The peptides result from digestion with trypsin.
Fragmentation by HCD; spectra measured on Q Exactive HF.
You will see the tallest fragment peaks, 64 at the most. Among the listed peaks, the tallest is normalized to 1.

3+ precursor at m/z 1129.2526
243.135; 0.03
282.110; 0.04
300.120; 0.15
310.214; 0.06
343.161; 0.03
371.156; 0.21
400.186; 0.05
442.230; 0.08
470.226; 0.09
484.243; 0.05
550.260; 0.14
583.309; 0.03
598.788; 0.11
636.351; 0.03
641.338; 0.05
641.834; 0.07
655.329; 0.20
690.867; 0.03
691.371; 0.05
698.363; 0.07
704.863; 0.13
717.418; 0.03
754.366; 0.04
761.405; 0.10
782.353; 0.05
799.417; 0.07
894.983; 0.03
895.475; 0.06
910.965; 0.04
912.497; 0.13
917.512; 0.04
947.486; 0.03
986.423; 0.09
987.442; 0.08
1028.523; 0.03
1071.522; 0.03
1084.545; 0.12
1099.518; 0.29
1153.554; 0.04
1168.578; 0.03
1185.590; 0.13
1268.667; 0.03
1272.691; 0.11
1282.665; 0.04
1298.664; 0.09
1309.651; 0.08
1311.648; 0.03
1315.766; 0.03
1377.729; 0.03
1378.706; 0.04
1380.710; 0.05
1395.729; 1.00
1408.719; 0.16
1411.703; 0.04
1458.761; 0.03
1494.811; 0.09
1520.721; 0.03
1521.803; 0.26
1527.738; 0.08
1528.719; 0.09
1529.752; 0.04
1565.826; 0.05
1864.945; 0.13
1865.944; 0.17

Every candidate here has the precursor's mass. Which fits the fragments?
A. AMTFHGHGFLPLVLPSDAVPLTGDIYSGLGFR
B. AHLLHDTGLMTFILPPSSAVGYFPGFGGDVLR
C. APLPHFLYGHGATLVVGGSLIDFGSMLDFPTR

A. The b and y ions that match come to 22 for A, 0 for B and 0 for C.

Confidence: 99%
Explained peaks:
636.351  y6
799.417  y7 +Y
912.497  y8 +I
1084.545  y10 +GD
1185.590  y11 +T
1298.664  y12 +L
1395.729  y13 +P
698.363  y13++
1494.811  y14 +V
1565.826  y15 +A
1864.945  y18 +PSD
986.423  b9
1099.518  b10 +L
550.260  b10++
598.788  b11++ +P
1309.651  b12 +L
655.329  b12++
1408.719  b13 +V
704.863  b13++
1521.803  b14 +L
761.405  b14++
910.965  b17++ +PSD
895.475  y8-NH3
1168.578  y11-NH3
1377.729  y13-H2O
1378.706  y13-NH3
1071.522  a10
282.110  internal-PSD-H2O
300.120  internal-PSD
310.214  internal-PLV
371.156  internal-PSDA
470.226  internal-PSDAV
484.243  internal-PLTGD
1865.944  y18 13C